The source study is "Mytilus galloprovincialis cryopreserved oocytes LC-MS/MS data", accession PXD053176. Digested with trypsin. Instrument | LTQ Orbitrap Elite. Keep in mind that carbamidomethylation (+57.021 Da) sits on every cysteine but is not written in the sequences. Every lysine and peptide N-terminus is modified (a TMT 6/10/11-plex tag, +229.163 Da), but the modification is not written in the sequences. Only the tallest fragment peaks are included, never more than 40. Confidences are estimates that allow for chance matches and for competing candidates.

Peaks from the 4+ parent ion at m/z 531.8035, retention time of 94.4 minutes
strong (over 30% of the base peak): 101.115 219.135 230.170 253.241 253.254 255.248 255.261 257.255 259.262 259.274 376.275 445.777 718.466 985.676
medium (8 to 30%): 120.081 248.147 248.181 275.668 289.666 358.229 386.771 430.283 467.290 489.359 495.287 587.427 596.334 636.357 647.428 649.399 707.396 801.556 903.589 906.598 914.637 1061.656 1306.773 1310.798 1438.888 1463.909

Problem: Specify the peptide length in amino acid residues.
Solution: Residues: 15.

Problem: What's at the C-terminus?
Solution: It is lysine (K).

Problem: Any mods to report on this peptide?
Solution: Negative.

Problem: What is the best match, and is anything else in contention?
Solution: QHTVLANFEHAGTLK (99%)

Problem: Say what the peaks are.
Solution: y1 at 376.275 | y2 at 489.359 | y4 at 647.428 | y5 at 718.466 | b1 at 358.229 | b2 at 495.287 | b2^2 at 248.147 | b3 at 596.334 | b3-H2O^2 at 289.666 | a2 at 467.290 | Imm-F at 120.081 | tag ion at 230.170

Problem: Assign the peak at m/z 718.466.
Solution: m/z 718.466 corresponds to y5, i.e. the last 5 residues (AGTLK), charge 1+.

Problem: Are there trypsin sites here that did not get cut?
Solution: No missed cleavages.

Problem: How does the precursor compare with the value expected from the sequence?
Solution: m/z (calc) = 531.8046; error = -2.1 ppm.